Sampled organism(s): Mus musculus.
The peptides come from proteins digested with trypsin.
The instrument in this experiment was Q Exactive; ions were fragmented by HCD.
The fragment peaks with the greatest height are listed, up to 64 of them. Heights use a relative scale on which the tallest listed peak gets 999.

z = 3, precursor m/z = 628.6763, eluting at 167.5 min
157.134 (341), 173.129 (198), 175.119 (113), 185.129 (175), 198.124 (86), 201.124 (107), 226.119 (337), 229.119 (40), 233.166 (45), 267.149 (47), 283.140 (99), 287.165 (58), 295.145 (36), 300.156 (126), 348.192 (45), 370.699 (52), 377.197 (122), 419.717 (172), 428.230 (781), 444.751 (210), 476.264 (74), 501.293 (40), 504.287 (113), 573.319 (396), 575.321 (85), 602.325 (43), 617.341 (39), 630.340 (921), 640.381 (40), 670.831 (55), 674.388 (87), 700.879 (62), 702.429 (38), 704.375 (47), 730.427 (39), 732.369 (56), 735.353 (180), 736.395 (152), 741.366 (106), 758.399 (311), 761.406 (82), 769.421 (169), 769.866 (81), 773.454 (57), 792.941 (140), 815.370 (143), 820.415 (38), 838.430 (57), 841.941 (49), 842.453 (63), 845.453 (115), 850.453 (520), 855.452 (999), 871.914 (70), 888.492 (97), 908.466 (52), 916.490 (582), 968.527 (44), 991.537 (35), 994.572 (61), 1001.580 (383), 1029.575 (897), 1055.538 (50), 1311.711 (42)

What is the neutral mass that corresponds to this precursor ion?
From (m/z − 1.00728) × 3 we get 1883.007 Da.

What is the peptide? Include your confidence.
1. ALDLAREFLPQGPVAMR	confident, 99%

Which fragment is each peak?
y_1 175.119 | y_3 377.197 | y_4 476.264 | y_5 573.319 | y_5^2 287.165 | y_6 630.340 | y_7 758.399 | y_8 855.452 | y_8^2 428.230 | y_12^2 700.879 | y_13^2 736.395 | y_14^2 792.941 | y_15^2 850.453 | b_2 185.129 | b_3 300.156 | b_6 640.381 | b_7 769.421 | b_8 916.490 | b_9 1029.575 | b_12 1311.711 | y_7-NH3 741.366 | y_8-NH3 838.430 | y_8-NH3^2 419.717 | y_15-NH3^2 841.941 | a_2 157.134 | a_8 888.492 | a_9 1001.580 | int. PQ-CO 198.124 | int. PQ 226.119 | int. LD 229.119 | int. PQG 283.140
Further peaks fit a co-eluting peptide: TVFFWAPIM(ox)K (2+), giving b_2 201.124 | b_3 348.192 | y_4 504.287 | y_5 575.321 | y_6 761.406 | y_7 908.466 | y_8 1055.538